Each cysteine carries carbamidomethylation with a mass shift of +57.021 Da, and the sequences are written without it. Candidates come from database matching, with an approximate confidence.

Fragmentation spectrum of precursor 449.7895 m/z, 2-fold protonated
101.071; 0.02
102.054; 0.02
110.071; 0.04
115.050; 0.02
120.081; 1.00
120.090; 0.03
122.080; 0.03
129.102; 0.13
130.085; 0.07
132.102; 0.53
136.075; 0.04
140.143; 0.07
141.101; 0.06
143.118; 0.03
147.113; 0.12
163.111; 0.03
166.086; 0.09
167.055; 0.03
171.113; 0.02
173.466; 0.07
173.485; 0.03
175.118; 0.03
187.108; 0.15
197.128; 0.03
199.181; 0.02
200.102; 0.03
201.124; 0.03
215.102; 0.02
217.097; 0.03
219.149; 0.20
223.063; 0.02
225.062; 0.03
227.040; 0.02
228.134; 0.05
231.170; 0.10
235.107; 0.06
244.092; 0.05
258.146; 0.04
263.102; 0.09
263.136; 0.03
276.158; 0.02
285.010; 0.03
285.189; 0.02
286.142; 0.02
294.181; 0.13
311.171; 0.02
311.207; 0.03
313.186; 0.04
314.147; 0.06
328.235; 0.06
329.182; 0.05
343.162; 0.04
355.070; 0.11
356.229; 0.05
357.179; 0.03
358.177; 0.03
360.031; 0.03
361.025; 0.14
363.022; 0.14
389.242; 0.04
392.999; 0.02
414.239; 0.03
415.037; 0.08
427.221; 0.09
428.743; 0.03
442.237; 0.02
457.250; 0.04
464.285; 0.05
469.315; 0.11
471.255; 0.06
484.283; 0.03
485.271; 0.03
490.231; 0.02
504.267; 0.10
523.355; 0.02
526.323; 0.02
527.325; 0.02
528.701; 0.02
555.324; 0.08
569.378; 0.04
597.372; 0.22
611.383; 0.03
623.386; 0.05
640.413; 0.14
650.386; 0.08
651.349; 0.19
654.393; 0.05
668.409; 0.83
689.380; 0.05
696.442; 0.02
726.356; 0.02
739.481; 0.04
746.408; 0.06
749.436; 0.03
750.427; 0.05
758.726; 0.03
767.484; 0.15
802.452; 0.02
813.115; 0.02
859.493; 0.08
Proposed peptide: K[+114.0429]LLGAAVI, probability 0.98
Mass error: -0.3 ppm
Matched intensity: 30%
Protein: Transmembrane protein 176A (Tmem176a, Q9DCS1)
Location: 237-244
Protein's organism: Mus musculus
Precursor neutral mass: 897.564 Da
Ion assignments: b6 668.409 | y1 132.102 | b5 597.372 | b7 767.484 | a6 640.413 | b3 469.315 | y2 231.170 | a2 328.235 | b2 356.229 | a7 739.481 | a5 569.378 | int LGAA 313.186 | int GAA 200.102

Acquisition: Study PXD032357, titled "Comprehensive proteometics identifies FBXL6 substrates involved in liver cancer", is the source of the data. The sample was obtained from Mus musculus. Sample details: material: liver tissue; health: hepatocellular carcinoma. Proteins were cut into peptides with trypsin. Acquisition details: instrument Orbitrap Fusion, fragmentation HCD.